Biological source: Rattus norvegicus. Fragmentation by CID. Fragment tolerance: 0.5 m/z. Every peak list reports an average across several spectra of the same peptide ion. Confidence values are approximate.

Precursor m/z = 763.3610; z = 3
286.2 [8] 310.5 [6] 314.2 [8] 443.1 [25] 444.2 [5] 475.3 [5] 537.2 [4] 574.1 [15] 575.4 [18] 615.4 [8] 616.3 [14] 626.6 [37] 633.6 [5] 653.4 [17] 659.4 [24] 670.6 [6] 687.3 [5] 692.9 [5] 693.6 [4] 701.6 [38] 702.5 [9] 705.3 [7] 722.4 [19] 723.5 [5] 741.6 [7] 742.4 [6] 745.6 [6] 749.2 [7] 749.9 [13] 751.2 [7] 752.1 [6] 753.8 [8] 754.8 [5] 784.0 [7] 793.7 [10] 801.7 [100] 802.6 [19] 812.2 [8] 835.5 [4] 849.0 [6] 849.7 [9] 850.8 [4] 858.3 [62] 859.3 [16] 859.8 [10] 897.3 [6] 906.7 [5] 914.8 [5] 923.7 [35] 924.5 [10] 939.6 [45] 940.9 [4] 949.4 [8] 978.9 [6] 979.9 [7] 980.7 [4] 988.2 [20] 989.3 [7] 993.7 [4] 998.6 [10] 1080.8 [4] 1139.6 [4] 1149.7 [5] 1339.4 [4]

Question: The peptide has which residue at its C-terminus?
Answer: Lysine (K)

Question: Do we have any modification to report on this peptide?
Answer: Yes. What should be reported: cyclised carbamidomethylation on C1.

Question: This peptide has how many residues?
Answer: It contains 20 residues.

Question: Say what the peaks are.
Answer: 537.2 is y4+; 722.4 is y6+ +GK; 835.5 is y7+ +L; 949.4 is y8+ +N; 475.3 is y8++; 1149.7 is y10+ +AE; 575.4 is y10++; 701.6 is y12++ +HD; 801.7 is y14++ +SL; 858.3 is y15++ +L; 923.7 is y16++ +M; 616.3 is y16+++; 988.2 is y17++ +E; 314.2 is b3+ +C[+39.9949]GI; 443.1 is b4+ +E; 574.1 is b5+ +M; 687.3 is b6+ +L; 1139.6 is b10+; 1339.4 is b12+ +AE; 784.0 is b14++ +NL; 812.2 is b15++ +G; 940.9 is b17++ +KE; 705.3 is y6-NH3+; 286.2 is a3+; 659.4 is y17+++ or a6+; 444.2 is b4+ isotope; 723.5 is y6+ isotope

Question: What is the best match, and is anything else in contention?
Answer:
#1 C[+39.9949]GIEMLSLHDAENLGKENFK [confident, 99%]

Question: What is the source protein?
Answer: Long-chain-fatty-acid--CoA ligase 5 (Acsl5, O88813), residues 226 to 245.

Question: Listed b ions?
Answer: b3, b4, b5, b6, b10, b12, b14, b15 and b17.

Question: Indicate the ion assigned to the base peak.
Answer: The ion y14++ accounts for m/z 801.7: the last 14 residues (SLHDAENLGKENFK), charge 2+.